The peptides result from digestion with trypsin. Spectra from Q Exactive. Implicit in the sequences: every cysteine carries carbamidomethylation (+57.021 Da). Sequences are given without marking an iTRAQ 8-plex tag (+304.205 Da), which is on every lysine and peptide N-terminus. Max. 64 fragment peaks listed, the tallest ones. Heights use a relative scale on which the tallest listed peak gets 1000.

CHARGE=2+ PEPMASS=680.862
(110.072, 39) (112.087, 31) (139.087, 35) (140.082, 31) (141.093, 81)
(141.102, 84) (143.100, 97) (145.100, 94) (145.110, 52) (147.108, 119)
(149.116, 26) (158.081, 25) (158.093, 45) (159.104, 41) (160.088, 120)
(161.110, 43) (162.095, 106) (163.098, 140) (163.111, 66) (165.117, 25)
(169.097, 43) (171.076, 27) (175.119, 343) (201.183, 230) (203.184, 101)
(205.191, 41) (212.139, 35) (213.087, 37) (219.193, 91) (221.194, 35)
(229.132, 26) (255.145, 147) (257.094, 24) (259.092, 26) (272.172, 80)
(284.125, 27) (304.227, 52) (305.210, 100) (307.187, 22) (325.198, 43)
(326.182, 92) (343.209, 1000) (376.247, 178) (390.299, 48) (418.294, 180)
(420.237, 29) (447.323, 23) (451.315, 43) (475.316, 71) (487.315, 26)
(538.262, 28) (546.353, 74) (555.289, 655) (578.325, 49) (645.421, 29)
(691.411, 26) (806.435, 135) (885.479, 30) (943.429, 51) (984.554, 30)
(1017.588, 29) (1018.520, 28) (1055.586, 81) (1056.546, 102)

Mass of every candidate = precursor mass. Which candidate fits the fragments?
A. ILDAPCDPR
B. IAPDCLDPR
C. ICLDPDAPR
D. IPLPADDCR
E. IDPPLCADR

Answer: C (ICLDPDAPR).

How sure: very strong
What each peak is: 175.119 is y1; 272.172 is y2; 343.209 is y3; 555.289 is y5; 943.429 is y8; 418.294 is b1; 578.325 is b2; 691.411 is b3; 806.435 is b4; 1018.520 is b6; 158.093 is y1-NH3; 255.145 is y2-NH3; 325.198 is y3-H2O; 326.182 is y3-NH3; 538.262 is y5-NH3; 885.479 is b5-H2O; 390.299 is a1; 141.102 is int. AP-CO; 169.097 is int. AP; 213.087 is int. DP; 284.125 is int. PDA; 112.087 is imm. R-NH3
Likely interfering peptide: AVAVSGLDPAR (2+, m/z 680.40): 475.316 is b2; 546.353 is b3; 645.421 is b4; 984.554 is y10; 1017.588 is b8